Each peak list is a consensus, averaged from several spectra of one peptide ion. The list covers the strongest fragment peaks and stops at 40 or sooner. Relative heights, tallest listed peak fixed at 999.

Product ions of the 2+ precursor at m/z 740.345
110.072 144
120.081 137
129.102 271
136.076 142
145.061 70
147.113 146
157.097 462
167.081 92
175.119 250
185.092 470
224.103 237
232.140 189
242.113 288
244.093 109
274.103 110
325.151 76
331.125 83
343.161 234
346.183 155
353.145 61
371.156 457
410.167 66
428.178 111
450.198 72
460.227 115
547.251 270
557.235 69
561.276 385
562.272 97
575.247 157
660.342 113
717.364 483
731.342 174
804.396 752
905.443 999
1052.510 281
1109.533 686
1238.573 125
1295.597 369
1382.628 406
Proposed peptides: {"PSGEGFTSGVTNNGR": "99%"}
Chemical formula: C60H94N20O24 | Bond coverage: 14 of 14 | From protein: Outer membrane porin C (ompC, P06996) | Protein positions: 177-191 | Organism: Escherichia coli
Fragment assignments: immonium F (120.081), SG internal (145.061), a2 (157.097), b2-H2O (167.081), y1 (175.119), b2 (185.092), b3-H2O (224.103), y2 (232.140), b3 (242.113), GEG internal (244.093), SGE internal (274.103), SGEG internal (331.125), a4 (343.161), y3 (346.183), b4-H2O (353.145), b4 (371.156), b5-H2O (410.167), b5 (428.178), y4 (460.227), a6 (547.251), b6-H2O (557.235), y5 (561.276), y5 isotope (562.272), b6 (575.247), y6 (660.342), y7 (717.364), parent-H2O²⁺ (731.342), y8 (804.396), y9 (905.443), y10 (1052.510), y11 (1109.533), y12 (1238.573), y13 (1295.597), y14 (1382.628)

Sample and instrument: The sample was sourced from Escherichia coli. Fragment ions were generated by HCD.